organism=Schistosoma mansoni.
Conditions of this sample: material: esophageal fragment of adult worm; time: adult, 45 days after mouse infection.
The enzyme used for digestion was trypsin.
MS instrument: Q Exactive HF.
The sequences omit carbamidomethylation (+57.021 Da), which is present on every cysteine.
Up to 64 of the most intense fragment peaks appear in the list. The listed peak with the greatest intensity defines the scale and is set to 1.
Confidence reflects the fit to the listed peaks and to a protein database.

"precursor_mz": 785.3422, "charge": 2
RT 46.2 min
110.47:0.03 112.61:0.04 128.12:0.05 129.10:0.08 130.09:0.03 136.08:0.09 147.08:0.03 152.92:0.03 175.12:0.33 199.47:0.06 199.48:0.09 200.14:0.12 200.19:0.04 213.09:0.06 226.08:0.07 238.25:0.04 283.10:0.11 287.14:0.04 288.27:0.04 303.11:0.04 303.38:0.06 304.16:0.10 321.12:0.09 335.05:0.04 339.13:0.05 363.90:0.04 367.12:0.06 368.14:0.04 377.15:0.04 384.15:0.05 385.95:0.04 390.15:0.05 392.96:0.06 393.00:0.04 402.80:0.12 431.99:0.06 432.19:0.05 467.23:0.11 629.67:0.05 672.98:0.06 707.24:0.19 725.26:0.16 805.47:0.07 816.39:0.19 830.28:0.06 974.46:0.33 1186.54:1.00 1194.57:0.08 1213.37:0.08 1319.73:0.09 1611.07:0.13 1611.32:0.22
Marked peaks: [(136.08, "Imm-Y"), (175.12, "y(1)+"), (213.09, "int(PD)"), (226.08, "b(2)+"), (283.10, "b(3)+"), (287.14, "y(2)-NH3+"), (304.16, "y(2)+"), (367.12, "b(4)-NH3+"), (384.15, "b(4)+"), (467.23, "y(3)+"), (816.39, "y(6)+"), (974.46, "y(8)+"), (1186.54, "y(10)+")]
Possible sequences:
  (pyro)-QNGTPDSASYVYER 0.99
Chemical formula: C67H96N18O26 | Precursor mass error: -2.8 ppm | Intensity explained: 49% | Cleavages seen: 8 of 13 | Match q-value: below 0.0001 | Residues whose order the peaks leave open: Q1-N2, P5-D6, S7-A8, S9-V11